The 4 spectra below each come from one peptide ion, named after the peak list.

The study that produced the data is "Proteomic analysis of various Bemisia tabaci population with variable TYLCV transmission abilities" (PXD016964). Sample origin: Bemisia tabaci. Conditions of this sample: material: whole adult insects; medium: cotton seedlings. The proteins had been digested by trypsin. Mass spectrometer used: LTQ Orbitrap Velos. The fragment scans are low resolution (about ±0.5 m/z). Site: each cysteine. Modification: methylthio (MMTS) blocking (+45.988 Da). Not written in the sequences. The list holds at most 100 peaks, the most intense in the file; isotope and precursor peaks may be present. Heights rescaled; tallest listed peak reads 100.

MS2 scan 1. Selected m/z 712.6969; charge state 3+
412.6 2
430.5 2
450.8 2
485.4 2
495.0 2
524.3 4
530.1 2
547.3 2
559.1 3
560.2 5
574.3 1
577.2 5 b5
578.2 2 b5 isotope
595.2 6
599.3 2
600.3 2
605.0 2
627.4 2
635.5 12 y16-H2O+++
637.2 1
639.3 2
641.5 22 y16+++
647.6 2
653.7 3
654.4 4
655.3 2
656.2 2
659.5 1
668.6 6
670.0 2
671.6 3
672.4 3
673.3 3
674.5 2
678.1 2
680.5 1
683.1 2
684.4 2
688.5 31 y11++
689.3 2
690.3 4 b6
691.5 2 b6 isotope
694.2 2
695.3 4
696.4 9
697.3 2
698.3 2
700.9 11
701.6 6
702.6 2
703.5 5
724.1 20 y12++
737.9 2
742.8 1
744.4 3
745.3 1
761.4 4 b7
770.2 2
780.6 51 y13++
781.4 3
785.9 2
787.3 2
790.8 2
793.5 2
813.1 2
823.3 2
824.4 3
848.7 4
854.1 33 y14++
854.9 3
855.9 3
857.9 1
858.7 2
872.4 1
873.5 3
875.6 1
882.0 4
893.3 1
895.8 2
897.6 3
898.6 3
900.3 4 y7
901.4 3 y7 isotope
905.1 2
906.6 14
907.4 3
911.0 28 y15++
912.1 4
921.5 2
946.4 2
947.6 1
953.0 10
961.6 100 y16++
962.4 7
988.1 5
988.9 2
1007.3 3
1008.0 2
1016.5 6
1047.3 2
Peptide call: DVTNFLAWAAFPELEERK
Match probability: 0.99
Alternatives: none
Modifications: none | Elemental formula: C99H146N24O29 | Order not shown by the fragments: D1-V2, W8-F11, P12-K18

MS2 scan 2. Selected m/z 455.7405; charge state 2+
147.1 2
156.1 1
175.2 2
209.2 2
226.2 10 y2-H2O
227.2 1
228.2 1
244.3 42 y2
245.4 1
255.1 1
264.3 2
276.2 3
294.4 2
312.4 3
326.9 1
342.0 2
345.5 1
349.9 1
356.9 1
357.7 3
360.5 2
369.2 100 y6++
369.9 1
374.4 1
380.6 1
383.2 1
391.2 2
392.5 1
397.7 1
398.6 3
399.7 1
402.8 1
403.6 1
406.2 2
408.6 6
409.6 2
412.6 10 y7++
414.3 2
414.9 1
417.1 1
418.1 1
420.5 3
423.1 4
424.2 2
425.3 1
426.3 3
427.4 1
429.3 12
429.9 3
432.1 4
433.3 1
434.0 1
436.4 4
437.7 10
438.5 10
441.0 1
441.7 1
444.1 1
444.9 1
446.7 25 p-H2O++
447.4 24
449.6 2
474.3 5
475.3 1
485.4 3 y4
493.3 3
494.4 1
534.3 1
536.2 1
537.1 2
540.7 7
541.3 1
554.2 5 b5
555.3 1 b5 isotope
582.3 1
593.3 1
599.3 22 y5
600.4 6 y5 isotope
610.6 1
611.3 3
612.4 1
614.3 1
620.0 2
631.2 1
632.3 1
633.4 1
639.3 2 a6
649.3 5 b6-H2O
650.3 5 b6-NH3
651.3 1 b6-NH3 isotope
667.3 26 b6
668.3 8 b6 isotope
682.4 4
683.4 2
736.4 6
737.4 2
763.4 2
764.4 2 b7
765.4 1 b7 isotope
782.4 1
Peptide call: SSHNQLPK
Match probability: 0.99
Alternatives: none
Modifications: none | Elemental formula: C38H63N13O13 | Order not shown by the fragments: none

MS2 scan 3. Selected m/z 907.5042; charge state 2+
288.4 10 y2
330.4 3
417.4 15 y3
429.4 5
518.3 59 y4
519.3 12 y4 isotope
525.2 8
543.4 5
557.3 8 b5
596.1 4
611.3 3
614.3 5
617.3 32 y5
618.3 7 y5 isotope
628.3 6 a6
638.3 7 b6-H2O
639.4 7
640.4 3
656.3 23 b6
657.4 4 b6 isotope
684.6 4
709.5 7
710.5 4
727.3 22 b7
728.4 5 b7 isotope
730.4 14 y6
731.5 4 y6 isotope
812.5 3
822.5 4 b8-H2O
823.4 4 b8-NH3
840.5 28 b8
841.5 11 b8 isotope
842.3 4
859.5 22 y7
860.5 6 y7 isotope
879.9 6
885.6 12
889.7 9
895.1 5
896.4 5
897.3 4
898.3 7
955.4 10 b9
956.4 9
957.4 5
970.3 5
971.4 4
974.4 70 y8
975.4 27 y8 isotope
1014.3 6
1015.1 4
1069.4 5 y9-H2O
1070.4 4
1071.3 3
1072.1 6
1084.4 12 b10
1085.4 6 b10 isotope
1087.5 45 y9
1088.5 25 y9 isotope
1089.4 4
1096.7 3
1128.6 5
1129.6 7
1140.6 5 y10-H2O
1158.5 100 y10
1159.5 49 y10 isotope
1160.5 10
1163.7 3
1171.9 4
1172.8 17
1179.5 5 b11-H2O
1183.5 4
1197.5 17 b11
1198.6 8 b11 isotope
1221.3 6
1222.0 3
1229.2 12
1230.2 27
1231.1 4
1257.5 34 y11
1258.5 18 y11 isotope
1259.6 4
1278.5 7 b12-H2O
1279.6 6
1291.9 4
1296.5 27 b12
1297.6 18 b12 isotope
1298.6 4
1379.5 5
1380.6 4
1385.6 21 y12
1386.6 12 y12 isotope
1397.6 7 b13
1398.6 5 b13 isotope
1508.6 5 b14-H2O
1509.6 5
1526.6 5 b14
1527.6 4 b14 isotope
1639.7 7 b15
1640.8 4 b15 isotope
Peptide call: ISEVQVALDELVTELR
Match probability: 0.90
Alternatives: none
Modifications: none | Elemental formula: C79H136N20O28 | Order not shown by the fragments: I1-V4

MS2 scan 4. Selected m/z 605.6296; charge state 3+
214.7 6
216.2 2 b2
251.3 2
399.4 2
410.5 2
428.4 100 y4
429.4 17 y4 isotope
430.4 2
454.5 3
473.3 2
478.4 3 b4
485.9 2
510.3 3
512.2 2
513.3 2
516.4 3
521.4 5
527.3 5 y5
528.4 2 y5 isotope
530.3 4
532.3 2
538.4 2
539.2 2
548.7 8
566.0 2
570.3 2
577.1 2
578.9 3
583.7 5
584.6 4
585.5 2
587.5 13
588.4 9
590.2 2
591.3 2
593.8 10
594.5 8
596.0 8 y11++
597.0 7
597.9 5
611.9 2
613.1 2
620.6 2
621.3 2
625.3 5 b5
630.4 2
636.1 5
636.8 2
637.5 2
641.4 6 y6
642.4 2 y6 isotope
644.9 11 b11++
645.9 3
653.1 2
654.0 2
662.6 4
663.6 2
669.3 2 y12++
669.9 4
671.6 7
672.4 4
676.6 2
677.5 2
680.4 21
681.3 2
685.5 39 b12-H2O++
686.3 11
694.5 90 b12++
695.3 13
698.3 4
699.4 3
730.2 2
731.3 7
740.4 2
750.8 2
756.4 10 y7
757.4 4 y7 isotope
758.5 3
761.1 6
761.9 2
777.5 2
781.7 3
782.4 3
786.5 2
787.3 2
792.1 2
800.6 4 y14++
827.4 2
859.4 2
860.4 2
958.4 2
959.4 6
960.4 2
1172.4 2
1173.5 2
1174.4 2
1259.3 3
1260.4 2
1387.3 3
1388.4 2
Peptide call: SKVYFDM(ox)TADNVPVGR
Match probability: 0.99
Alternatives: none
Modifications: oxidation on M7 | Elemental formula: C79H123N21O26S | Order not shown by the fragments: S1-K2, V3-Y4, D6-A9, P13-R16